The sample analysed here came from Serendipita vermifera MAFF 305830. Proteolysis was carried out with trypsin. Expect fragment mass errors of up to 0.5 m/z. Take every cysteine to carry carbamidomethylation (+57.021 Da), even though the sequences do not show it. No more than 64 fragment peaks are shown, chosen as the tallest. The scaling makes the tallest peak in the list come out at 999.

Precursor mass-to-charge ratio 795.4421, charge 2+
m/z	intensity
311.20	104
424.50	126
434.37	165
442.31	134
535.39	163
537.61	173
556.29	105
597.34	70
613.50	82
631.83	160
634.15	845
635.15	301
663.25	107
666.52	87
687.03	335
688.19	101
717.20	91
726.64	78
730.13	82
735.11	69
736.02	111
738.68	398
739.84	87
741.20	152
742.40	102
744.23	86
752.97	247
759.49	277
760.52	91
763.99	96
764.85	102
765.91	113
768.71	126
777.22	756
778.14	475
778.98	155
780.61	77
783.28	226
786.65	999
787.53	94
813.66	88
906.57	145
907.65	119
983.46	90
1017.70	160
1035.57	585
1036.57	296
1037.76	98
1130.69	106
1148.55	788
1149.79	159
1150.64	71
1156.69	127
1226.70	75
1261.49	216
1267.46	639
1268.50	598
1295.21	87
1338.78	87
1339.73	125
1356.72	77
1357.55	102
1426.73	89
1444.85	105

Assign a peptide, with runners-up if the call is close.
ISQLLEENKTSISK
Estimated confidence: secure

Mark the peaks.
786.65 [precursor-H2O++] | 1148.55 [y10] | 777.22 [y7] | 1035.57 [y9] | 778.14 [y7 M+1] | 1036.57 [y9 M+1] | 759.49 [y7-H2O] | 1261.49 [y11] | 434.37 [y4] | 535.39 [y5] | 906.57 [y8] | 442.31 [b4] | 1156.69 [b10] | 1339.73 [b12-NH3] | 663.25 [y6] | 1130.69 [y10-H2O] | 311.20 [b3-H2O] | 760.52 [y7-H2O M+1] | 1426.73 [b13-NH3] | 813.66 [b7] | 666.52 [b6-H2O] | 1338.78 [b12-H2O] | 1356.72 [b12] | 1226.70 [b11-NH3]

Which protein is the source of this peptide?
5-methyltetrahydropteroyltriglutamate--homocysteine S-methyltransferase (M408DRAFT_67761, A0A0C3AYI7), residues 377 to 390.

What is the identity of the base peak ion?
Peak m/z 786.65 -> precursor-H2O++: the whole peptide after loss of water.

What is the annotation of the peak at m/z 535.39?
What appears at m/z 535.39 is y5, namely the last 5 residues (TSISK), charge 1+.